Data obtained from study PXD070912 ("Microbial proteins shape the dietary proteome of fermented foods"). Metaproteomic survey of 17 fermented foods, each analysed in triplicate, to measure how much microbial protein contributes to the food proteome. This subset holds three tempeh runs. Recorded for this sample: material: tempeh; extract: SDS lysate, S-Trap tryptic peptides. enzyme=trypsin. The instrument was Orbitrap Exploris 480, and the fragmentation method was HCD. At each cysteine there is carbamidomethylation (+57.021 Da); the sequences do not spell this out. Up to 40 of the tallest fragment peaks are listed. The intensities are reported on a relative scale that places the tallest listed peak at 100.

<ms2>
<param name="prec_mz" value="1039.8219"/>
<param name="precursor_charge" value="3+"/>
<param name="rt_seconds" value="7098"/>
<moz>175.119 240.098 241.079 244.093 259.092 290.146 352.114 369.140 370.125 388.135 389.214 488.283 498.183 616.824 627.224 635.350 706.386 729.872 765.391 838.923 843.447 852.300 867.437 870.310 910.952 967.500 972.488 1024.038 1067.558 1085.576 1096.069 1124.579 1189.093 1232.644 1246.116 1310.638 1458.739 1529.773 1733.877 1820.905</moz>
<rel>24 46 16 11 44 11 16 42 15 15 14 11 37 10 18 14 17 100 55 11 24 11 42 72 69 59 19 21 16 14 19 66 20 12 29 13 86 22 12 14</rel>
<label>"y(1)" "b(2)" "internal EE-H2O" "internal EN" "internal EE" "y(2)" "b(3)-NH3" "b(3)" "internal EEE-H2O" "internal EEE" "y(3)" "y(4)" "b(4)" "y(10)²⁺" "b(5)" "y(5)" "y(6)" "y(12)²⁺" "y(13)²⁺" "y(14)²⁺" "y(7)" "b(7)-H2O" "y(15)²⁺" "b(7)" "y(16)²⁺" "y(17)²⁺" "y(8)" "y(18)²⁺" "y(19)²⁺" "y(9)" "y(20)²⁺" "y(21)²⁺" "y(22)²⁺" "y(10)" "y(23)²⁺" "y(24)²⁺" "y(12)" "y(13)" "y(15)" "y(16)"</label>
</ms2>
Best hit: [Gln->pyro-Glu]-QQEEENEGGSILSGFAPEFLEHAFVVDR
Certainty: 99%
Precursor error: +2.4 ppm | Intensity explained: 100% | Bonds covered: 25 of 27 | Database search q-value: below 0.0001 | Observed mass: 3116.444 Da | Residues the ladder does not order: Q1-Q2, P17-E18